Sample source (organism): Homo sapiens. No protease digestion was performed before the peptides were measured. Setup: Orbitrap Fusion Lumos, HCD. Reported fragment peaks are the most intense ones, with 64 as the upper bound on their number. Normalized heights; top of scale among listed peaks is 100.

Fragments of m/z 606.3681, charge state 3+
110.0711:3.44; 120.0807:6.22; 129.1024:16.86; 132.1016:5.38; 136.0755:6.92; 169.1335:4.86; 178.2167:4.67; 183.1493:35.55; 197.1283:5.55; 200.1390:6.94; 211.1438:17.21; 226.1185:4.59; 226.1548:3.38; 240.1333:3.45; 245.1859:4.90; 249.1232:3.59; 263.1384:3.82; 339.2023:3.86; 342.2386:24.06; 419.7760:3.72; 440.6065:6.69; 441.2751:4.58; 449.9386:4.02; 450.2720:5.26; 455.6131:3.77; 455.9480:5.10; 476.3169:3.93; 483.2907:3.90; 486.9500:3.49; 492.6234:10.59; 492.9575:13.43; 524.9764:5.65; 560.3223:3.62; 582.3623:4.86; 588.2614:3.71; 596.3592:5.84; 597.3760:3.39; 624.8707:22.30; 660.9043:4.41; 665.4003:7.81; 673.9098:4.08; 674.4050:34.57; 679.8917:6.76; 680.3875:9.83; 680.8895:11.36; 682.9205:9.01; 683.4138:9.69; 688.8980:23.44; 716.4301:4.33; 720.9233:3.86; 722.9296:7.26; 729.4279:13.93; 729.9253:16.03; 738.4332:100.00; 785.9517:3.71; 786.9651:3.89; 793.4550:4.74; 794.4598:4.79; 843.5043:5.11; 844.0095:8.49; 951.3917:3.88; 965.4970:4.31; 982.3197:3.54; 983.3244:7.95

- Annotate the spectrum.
  132.1016 → y_1
245.1859 → y_2
342.2386 → y_3
197.1283 → b_2
582.3623 → b_5
683.4138 → b_6
596.3592 → b_11++
624.8707 → b_12++
674.4050 → b_13++
738.4332 → b_14++
786.9651 → b_15++
843.5043 → b_16++
673.9098 → y_13-NH3++
665.4003 → b_6-H2O
729.4279 → b_14-H2O++
729.9253 → b_14-NH3++
169.1335 → a_2
183.1493 → int(PI-CO)
211.1438 → int(PI)
226.1185 → int(QP)
226.1548 → int(PK)
339.2023 → int(QPI)
483.2907 → int(PEKK)
844.0095 → b_16++ iso1

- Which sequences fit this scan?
  * VPEKKTPKSPVGVQPIL: firm, 99%

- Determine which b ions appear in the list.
  b2, b5, b6, b11, b12, b13, b14, b15 and b16.

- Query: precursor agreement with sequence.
  Theoretical m/z = 606.3680, thus error = +0.1 ppm.

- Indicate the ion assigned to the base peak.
  Assignment for m/z 738.4332: b_14++, i.e. the first 14 residues (VPEKKTPKSPVGVQ), charge 2+.